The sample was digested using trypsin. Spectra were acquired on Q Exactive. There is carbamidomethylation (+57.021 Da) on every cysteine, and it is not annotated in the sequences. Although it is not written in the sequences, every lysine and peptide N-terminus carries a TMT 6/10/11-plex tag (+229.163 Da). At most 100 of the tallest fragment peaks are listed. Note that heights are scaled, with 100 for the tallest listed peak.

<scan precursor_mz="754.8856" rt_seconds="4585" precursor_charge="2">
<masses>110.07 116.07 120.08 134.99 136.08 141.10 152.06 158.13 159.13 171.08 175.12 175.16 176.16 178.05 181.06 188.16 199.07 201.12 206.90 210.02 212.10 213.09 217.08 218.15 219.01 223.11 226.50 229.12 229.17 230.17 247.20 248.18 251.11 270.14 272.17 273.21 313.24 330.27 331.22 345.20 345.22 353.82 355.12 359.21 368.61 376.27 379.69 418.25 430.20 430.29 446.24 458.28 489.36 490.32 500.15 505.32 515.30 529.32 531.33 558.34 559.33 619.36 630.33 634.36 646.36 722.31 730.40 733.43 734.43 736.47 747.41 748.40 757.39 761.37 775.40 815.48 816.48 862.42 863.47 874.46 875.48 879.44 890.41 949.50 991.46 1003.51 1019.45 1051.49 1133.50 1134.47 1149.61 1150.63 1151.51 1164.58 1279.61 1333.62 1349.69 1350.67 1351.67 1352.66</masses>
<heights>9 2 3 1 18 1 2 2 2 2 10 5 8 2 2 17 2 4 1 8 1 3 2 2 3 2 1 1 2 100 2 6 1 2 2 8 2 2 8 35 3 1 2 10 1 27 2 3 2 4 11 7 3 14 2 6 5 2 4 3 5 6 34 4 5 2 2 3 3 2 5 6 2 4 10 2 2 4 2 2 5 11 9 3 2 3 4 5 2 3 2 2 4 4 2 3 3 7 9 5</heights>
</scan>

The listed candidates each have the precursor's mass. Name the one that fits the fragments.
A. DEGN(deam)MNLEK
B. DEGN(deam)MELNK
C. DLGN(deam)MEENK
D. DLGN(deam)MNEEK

C
Matched b and y ions: 6 for A, 7 for B, 15 for C and 13 for D.

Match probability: 99%
Peak labels: 230.17 is cleaved tag, 345.20 is b1, 376.27 is y1, 430.29 is a2, 458.28 is b2, 490.32 is y2, 515.30 is b3, 619.36 is y3, 630.33 is b4, 730.40 is y4-H2O, 748.40 is y4, 761.37 is b5, 862.42 is y5-NH3, 879.44 is y5, 890.41 is b6, 991.46 is a7, 1019.45 is b7, 1051.49 is y7, 1133.50 is b8, 1164.58 is y8